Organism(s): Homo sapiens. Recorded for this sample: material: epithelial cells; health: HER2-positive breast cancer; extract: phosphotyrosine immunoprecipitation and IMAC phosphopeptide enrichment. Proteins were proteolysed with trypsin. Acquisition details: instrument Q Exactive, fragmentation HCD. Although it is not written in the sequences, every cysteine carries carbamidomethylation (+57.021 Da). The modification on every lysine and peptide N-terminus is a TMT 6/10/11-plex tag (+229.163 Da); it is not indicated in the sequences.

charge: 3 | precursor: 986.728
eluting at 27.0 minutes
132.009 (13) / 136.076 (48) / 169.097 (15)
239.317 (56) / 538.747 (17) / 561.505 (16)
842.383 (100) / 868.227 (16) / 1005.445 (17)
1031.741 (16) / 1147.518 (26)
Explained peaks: b8 = 842.38, imm. Y = 136.08, b11 = 1147.52, b9 = 1005.45, PA internal = 169.10
Sequences that fit:
- DGGGPGGDYAAM[+15.9949]GACPASEQGY[+79.9663]EEMR (0.45)
- DGGGPGGDYAAMGACPAS[+79.9663]EQGYEEM[+15.9949]R (0.10)
- DGGGPGGDYAAM[+15.9949]GACPAS[+79.9663]EQGYEEMR (0.05)
- another sequence or form (0.40)
Neutral mass: 2957.162 Da